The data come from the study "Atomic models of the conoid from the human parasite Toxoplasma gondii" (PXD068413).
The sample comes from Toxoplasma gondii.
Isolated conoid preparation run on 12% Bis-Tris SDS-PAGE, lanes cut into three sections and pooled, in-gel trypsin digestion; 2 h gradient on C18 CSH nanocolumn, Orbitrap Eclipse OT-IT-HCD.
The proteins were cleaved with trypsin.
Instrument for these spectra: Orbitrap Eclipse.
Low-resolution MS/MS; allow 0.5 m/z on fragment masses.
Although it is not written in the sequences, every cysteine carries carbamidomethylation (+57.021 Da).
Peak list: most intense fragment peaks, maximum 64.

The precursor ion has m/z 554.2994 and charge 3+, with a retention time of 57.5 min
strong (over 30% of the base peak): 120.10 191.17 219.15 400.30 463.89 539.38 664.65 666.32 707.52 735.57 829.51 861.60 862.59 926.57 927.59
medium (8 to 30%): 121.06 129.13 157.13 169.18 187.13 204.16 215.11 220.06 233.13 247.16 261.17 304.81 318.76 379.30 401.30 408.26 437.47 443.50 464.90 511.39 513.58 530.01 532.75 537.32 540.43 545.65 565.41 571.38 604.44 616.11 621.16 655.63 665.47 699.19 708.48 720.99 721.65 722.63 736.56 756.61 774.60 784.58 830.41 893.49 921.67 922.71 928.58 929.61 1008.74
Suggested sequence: TRAPIPVPYEQFSR (secure)
Modified residues: none; Chemical formula: C76H117N21O21; Protein match: Eukaryotic porin, putative (TGME49_218280, A0A125YIH2); Order not fixed by the main ion series: T1-I5, Q11-R14
Peak labels: 120.10 -> immonium F; 318.76 -> b6^2+; 463.89 -> y7^2+; 511.39 -> a5; 513.58 -> y8^2+; 537.32 -> y4; 539.38 -> b5; 540.43 -> b5 13C; 666.32 -> y5; 735.57 -> b7; 736.56 -> b7 13C; 829.51 -> y6; 830.41 -> y6 13C; 926.57 -> y7; 927.59 -> y7 13C